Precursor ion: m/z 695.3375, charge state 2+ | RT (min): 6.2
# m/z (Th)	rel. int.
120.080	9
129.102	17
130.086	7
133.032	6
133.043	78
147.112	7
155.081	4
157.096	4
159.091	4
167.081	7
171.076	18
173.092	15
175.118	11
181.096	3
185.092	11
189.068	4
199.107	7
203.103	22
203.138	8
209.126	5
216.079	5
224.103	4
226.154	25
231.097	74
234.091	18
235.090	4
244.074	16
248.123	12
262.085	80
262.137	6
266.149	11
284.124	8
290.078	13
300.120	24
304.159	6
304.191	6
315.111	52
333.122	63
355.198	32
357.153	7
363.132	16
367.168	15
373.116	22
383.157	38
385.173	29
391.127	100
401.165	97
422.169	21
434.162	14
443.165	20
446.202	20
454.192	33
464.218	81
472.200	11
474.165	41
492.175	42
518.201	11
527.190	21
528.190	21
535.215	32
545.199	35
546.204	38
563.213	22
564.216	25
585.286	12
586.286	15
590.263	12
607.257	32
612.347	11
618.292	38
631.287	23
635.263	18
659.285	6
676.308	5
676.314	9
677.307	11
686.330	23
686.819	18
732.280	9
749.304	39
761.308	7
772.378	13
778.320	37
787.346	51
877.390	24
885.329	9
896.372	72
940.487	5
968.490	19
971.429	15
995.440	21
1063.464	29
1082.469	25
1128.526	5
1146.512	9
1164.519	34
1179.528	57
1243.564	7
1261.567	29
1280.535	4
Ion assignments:
129.102	y1-H2O
130.086	y1-NH3
133.043	imm(C(cam))
147.112	y1
159.091	imm(W)
209.126	b2-NH3
226.154	b2
262.137	y2
422.169	y3
612.347	b5
618.292	y5
631.287	y10(2+)
686.330	p-H2O(2+)
686.819	p-NH3(2+)
772.378	b6
778.320	y6
877.390	y7
968.490	b8
1063.464	y8
1128.526	b9
1146.512	y9-H2O
1164.519	y9
1243.564	b10
1261.567	y10
Best candidate: KPTWVC[Carbamidomethyl]PVC[Carbamidomethyl]DK [secure, 99%]
PTMs: carbamidomethylation on C6 and carbamidomethylation on C9
Chemical formula: C61H96N16O17S2
Calculated mass: 1388.6581 Da
Precursor error: +1.7 ppm
Cleavages seen: 9 of 10
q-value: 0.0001
Measured neutral mass: 1388.660 Da
Order taken from the database: P7-V8

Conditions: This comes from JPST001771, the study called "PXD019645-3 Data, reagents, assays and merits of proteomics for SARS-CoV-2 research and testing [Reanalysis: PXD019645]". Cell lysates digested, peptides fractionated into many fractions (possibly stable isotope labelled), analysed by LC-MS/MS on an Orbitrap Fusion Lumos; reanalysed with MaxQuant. Sample details: material: cells. Protein cleavage by trypsin. Which instrument? Orbitrap Fusion Lumos.